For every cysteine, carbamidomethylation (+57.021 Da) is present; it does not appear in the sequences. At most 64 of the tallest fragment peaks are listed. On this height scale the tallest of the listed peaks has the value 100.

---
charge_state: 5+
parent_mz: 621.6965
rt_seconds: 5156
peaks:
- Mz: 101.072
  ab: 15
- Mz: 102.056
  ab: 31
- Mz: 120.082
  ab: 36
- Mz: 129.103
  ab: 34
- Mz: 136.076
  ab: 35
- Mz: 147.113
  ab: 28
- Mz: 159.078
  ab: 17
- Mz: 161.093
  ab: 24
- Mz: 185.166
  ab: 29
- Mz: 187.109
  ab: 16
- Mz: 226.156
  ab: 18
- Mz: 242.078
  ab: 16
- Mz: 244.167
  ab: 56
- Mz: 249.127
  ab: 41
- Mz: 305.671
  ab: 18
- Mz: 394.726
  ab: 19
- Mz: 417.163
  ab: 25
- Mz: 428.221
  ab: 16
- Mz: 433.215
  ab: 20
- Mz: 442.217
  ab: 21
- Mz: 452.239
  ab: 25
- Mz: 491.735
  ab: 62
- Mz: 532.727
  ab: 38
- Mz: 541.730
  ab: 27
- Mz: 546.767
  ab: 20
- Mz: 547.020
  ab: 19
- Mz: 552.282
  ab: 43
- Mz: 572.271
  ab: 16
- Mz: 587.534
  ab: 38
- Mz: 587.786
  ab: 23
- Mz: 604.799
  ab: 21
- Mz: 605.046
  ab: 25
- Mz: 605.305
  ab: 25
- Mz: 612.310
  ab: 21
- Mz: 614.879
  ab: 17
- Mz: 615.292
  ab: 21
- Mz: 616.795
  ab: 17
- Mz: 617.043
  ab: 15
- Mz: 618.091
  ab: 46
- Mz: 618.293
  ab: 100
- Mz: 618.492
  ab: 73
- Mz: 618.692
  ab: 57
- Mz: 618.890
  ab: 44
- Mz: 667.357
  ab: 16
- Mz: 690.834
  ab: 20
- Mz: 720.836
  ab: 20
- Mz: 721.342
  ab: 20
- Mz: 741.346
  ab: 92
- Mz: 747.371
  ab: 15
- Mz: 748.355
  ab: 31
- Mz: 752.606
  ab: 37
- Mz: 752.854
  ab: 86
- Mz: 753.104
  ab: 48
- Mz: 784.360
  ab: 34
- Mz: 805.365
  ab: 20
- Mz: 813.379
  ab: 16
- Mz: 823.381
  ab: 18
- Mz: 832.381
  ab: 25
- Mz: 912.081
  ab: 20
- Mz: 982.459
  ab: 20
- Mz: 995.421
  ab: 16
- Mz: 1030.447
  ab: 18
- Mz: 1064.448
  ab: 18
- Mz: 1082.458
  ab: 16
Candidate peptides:
* PQRDLGSEGGCLRETSEEAEDRPYQPK | 90%
Chemical formula: C127H202N40O49S; Calculated monoisotopic mass: 3103.4265 Da; Precursor error: +6.3 ppm; Bonds covered: 11 of 26; From protein: Unconventional myosin-XVB (MYO15B, Q96JP2); Position in protein: 1998-2024; Precursor neutral mass: 3103.446 Da; Residues the ladder does not order: P1-D4, G9-E17, A19-E20, R22-Q25
Ion assignments: 147.113 y1 | 244.167 y2 | 394.726 y6++ | 452.239 y7++ | 552.282 y9++ | 616.795 y10++ | 741.346 y19+++ | 784.360 y20+++ | 813.379 y21+++ | 832.381 y22+++ | 249.127 b4++ | 305.671 b5++ | 667.357 b6 | 442.217 b8++ | 129.103 y1-H2O | 226.156 y2-H2O | 433.215 b8-H2O++ | 618.091 p-H2O^5 | 618.293 p-NH3^5 | 417.163 internal-SEEA | 101.072 immonium Q | 102.056 immonium E | 136.076 immonium Y | 618.492 p-NH3^5 isotope | 618.692 p-NH3^5 2nd isotope | 618.890 p-NH3^5 3rd isotope

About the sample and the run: The sample material stems from Homo sapiens. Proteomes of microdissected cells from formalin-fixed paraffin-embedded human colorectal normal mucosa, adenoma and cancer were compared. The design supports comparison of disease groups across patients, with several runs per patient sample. Sample conditions: material: colorectal tissue, microdissected cells (FFPE); clinical group: adenoma. Digested with trypsin. Fragmentation mode: HCD.